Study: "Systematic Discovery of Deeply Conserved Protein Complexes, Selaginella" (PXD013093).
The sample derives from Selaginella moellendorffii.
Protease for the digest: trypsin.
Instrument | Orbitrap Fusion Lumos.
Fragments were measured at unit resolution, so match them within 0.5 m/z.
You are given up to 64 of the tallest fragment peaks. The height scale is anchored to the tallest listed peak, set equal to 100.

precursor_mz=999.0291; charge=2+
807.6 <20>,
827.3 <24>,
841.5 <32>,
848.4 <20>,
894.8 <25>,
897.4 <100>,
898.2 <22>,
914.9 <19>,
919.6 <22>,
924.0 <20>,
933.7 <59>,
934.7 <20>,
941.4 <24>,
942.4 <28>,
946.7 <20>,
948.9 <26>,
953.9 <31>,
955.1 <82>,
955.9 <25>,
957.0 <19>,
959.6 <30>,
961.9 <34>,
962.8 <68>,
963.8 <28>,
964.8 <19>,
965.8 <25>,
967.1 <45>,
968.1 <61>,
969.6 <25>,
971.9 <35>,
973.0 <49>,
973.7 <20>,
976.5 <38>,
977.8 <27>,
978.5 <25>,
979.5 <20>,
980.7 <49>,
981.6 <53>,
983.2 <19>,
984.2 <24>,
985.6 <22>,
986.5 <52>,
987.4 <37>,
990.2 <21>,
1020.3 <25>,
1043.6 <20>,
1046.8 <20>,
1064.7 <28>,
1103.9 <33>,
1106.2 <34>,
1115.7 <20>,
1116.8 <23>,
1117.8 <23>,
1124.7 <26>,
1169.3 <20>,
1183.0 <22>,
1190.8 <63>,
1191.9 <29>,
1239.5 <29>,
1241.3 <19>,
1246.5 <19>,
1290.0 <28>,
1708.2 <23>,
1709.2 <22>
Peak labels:
y11	933.7
y12 +I	1046.8
y13 +G	1103.9
y14 +S	1190.8
y15 +V	1290.0
b7	807.6
b8 +S	894.8
b10 +GI	1064.7
parent-H2O(2+)	990.2
y14 13C	1191.9
ID: GKIDFFVSGIGTGGTVTGAGR - probable
Chemical formula: C88H141N25O28 | Monoisotopic mass: 1996.0378 Da | Precursor mass error: +2.9 ppm | Share of listed intensity explained: 16% | Backbone bonds with an ion: 5 of 20 | Residues the ladder does not order: G1-F6, G11-R21